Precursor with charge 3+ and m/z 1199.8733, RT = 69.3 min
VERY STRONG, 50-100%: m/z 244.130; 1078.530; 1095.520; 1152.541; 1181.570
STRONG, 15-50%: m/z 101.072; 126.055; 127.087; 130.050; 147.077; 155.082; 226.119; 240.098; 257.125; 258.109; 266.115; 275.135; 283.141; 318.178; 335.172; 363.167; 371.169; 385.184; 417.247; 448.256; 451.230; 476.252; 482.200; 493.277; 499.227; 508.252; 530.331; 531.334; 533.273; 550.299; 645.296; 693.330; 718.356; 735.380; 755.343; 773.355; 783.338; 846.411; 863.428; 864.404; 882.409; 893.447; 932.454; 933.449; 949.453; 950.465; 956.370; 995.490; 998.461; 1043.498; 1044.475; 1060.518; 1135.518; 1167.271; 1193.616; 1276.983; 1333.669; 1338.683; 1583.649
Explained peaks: y10 (1095.52); b11 (1078.53); y11 (1152.54); b5-NH3 (476.25); b3-NH3 (266.12); b11-H2O (1060.52); b4-NH3 (363.17); y1 (147.08); y2-H2O (257.13); b6-NH3 (533.27); b9-NH3 (846.41); y2-NH3 (258.11); y6 (645.30); y9 (998.46); QP internal (226.12); y2 (275.14); b5 (493.28); PQQGP internal (508.25); GP internal (155.08); y11-NH3 (1135.52); b6 (550.30); b10 (950.47); y3-H2O (385.18); b8-NH3 (718.36); b8 (735.38); b10-NH3 (933.45); GP-CO internal (127.09); PPQQ internal (451.23); y1-NH3 (130.05); y7 (773.36); b3 (283.14); b10-H2O (932.45); a1 (101.07); GGQQ internal (371.17)
Interpretation: QGPPLGGQQSQPSAGDGNQDDGPQQGPPQQGGQQQQ picked at isotope +1 (prob. 75%) / QGPPLGGQQSQPSAGDGN[Deamidated]QDDGPQQGPPQQGGQQQQ (prob. 5%)
The 1 Da shift has two readings: isotope or deamidation.

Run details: The sample material stems from Homo sapiens. Experimental condition: material: stimulated saliva; extract: LysC and trypsin digest; method: nano-LC C18 reversed phase, Q Exactive HF, top12 DDA HCD. Tandem mass spectra were obtained by HCD.